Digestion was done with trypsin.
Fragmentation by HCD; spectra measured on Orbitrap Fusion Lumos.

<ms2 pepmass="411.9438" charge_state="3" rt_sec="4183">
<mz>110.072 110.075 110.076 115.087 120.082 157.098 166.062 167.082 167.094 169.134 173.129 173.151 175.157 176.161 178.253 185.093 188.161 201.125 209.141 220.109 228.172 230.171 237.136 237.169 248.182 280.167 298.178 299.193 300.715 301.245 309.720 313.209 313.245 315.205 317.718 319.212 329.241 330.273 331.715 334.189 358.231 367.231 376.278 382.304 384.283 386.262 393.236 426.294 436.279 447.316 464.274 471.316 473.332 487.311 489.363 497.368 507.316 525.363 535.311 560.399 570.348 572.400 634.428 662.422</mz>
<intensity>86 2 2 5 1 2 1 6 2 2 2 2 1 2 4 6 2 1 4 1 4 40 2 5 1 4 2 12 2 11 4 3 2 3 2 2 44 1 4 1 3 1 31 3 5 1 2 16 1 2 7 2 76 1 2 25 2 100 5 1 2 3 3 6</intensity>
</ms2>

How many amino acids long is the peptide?
Residue count: 7.

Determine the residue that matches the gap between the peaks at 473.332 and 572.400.
The interval measures 99.068 and matches valine (V), residue mass 99.068.

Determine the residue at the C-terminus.
The residue is lysine (K).

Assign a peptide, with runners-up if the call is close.
[TMT6plex]-VPVHVPK[TMT6plex]
Match probability: 95%

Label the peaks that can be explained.
m/z 110.072: imm(H)
m/z 209.141: internal-VH-CO
m/z 230.171: tag ion
m/z 237.136: internal-VH
m/z 237.169: y2^2+
m/z 301.245: a1
m/z 329.241: b1
m/z 331.715: b4^2+
m/z 334.189: internal-PVH
m/z 376.278: y1
m/z 426.294: b2
m/z 473.332: y2
m/z 497.368: a3
m/z 525.363: b3
m/z 572.400: y3
m/z 634.428: a4
m/z 662.422: b4

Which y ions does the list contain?
y1, y2 and y3.

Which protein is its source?
Uncharacterized protein (Dhaf_0948, B8FYC4), residues 168 to 174.